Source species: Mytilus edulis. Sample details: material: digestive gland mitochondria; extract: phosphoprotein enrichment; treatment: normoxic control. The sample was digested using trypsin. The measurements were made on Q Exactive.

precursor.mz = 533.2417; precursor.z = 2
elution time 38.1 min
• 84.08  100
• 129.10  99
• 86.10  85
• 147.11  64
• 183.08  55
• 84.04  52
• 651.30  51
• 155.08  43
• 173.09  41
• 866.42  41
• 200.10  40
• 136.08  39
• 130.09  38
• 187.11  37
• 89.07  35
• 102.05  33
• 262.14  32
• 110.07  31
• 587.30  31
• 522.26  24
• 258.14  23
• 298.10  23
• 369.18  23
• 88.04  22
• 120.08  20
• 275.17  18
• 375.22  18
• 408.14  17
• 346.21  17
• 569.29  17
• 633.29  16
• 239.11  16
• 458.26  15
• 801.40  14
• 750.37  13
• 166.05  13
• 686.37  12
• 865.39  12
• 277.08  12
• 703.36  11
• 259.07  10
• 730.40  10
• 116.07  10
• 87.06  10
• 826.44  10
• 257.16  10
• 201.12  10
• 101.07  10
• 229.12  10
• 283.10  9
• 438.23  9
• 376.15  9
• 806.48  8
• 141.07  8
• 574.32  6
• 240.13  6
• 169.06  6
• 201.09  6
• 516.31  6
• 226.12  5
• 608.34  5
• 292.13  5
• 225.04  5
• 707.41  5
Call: EADVEM[+15.9949]IDK
Chance of being right: 0.99
Monoisotopic mass: 1064.4696 Da
Explained intensity: 58%
Cleavages seen: 7 of 8
Organism: Mytilus edulis
Residues the ladder does not order: E1-A2
Assignments: 84.04 Imm-E-H2O, 84.08 Imm-K-NH3, 86.10 Imm-L/I, 88.04 Imm-D, 102.05 a1, 129.10 y1-H2O, 130.09 y1-NH3, 147.11 y1, 173.09 a2, 183.08 b2-H2O, 201.09 b2, 262.14 y2, 298.10 b3-H2O, 375.22 y3, 376.15 int(VEM[+15.9949]), 458.26 y4-CH4SO, 522.26 y4, 587.30 y5-CH4SO, 633.29 y5-H2O, 651.30 y5, 686.37 y6-CH4SO, 750.37 y6, 801.40 y7-CH4SO, 865.39 y7